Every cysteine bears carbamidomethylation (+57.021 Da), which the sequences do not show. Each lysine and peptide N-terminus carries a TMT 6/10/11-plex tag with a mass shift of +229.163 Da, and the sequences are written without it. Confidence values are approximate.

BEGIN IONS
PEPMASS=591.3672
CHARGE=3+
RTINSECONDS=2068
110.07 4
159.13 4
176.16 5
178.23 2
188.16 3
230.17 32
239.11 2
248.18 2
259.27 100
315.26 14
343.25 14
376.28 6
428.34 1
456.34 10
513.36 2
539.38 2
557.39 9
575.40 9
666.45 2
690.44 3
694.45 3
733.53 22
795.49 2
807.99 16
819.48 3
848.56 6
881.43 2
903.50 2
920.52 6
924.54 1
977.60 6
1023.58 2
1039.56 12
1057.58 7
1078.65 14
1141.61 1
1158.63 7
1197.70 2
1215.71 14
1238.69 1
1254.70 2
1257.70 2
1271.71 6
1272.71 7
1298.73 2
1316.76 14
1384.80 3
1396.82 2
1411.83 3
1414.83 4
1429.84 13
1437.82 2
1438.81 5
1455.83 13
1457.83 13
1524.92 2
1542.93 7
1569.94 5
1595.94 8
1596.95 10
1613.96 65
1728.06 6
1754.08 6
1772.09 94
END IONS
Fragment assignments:
1772.09: prec
230.17: whole tag
733.53: y(2)
1316.76: y(7)
1078.65: y(5)
343.25: b(1)
315.26: a(1)
1215.71: y(6)
1429.84: y(8)
1039.56: b(7)
456.34: b(2)
557.39: b(3)
848.56: y(3)
977.60: y(4)
376.28: y(1)
110.07: H immonium
1411.83: y(8)-H2O
694.45: b(4)
1396.82: b(8)
1197.70: y(6)-H2O
795.49: b(5)
666.45: a(4)
539.38: b(3)-H2O
428.34: a(2)
924.54: b(6)
Proposed peptides: {"ILTHTEDKK": "almost certain"}
Elemental formula: C71[13C]12H141N16[15N]3O22; Theoretical neutral mass: 1771.0812 Da; Precursor mass error: -0.8 ppm; Explained intensity: 46%; Backbone bonds with an ion: 8 of 8; Source protein: ATP-dependent Clp protease proteolytic subunit (clpP, P80244); Location: 189-197; Protein's organism: Bacillus subtilis; Neutral mass: 1771.080 Da; Order not shown by the fragments: none

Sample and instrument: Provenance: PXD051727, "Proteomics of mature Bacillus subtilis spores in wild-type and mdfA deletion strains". The sample was obtained from Bacillus subtilis PY79. Sample details: strain: PY79; material: mature spores; extract: high pH reversed-phase peptide fraction; fraction: 5. Proteolysis: trypsin. Acquired on Orbitrap Fusion.